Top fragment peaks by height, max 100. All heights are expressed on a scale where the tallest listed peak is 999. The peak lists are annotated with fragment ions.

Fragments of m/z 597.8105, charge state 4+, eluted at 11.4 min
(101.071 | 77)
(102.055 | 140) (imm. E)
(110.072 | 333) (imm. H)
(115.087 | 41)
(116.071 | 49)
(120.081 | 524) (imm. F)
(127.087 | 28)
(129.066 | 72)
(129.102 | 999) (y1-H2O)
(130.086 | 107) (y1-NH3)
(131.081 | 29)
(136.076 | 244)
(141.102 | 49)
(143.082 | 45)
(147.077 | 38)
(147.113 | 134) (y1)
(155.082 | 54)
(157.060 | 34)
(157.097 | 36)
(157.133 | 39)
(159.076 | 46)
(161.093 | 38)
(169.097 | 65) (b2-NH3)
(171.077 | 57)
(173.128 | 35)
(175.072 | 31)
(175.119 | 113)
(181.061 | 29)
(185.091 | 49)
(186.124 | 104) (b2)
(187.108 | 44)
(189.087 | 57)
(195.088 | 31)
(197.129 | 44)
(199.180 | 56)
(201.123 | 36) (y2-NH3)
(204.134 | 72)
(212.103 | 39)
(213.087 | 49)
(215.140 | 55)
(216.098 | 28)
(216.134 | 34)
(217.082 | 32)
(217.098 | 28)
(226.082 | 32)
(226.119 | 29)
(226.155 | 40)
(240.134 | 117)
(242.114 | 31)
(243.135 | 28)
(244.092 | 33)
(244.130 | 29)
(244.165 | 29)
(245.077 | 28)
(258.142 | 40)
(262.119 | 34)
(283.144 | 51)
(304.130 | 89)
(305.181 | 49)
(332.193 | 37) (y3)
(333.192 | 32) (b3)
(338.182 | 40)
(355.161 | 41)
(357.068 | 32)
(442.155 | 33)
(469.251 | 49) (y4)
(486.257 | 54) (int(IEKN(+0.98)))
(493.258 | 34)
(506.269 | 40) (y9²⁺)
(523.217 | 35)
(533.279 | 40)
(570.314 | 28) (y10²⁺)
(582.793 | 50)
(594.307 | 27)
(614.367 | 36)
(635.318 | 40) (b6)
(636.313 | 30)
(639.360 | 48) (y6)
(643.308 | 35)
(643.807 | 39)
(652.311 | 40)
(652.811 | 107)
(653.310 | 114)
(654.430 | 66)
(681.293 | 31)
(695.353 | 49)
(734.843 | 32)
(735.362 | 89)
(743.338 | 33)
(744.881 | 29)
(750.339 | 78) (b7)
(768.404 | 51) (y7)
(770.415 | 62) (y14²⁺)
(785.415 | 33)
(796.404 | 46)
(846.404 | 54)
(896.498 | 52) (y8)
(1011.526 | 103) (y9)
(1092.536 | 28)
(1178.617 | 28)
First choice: GKFNTSDVSAIEKN(+0.98)KEGLHNAK
Confidence: 99%
Competing matches: none found
Molecular formula: C102H166N30O36
Calculated mass: 2387.2081 Da
Explained intensity: 46%
Cleavages seen: 13 of 21
Source protein: Hexokinase-1 (HK1, P19367)
Protein positions: 332-353
Protein's organism: Homo sapiens
Order not fixed by the main ion series: G1-K2, N4-S6, S9-E12, G17-L18, N20-A21

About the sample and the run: The specimen is from Homo sapiens. Sample details: material: peripheral blood mononuclear cells; treatment: untreated control; extract: nuclear proteins; method: Q Exactive LC-MS/MS. The peptides come from proteins digested with trypsin. The experiment used HCD for fragmentation.